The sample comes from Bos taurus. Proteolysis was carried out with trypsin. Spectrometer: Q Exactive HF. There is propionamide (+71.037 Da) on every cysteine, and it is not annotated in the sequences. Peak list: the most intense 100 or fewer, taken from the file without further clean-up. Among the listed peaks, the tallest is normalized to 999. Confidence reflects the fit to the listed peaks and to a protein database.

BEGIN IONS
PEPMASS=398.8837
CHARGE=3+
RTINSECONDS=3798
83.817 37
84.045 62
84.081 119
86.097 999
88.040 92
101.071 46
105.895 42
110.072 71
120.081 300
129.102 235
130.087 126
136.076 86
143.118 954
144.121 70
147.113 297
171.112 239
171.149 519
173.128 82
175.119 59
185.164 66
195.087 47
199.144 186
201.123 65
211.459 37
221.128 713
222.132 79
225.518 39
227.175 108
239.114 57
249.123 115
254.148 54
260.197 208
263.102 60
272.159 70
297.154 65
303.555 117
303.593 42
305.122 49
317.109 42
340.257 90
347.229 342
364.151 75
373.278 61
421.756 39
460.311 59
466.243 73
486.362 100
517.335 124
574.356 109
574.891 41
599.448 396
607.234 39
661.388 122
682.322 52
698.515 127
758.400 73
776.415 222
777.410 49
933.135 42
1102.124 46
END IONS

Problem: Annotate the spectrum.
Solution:
ion	m/z
y_1 +K	147.113
y_2 +I	260.197
y_3 +S	347.229
y_4 +I	460.311
y_5 +G	517.335
y_6 +G	574.356
y_7 +S	661.388
y_8 +D	776.415
b_2 +GI	171.112
b_3 +T	272.159
y_1-H2O	129.102
y_1-NH3	130.087
y_8-H2O	758.400
b_3-H2O	254.148
a_2	143.118
internal IS-CO	173.128
internal IS	201.123
internal TF-CO	221.128
internal TF	249.123
internal FD	263.102
internal DSGG	317.109
internal TFD	364.151
immonium K-NH3	84.081
immonium L/I	86.097
immonium D	88.040
immonium F	120.081
a_2 isotope	144.121
internal TF-CO isotope	222.132

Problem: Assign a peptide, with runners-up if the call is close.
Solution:
#1 GITFDSGGISIK: 0.99

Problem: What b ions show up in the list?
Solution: b2 and b3.

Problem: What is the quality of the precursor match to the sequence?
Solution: Using the theoretical m/z of 398.8837, one obtains an error of +0.1 ppm.

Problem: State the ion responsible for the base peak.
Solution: The ion immonium L/I accounts for m/z 86.097: the immonium ion of leucine or isoleucine.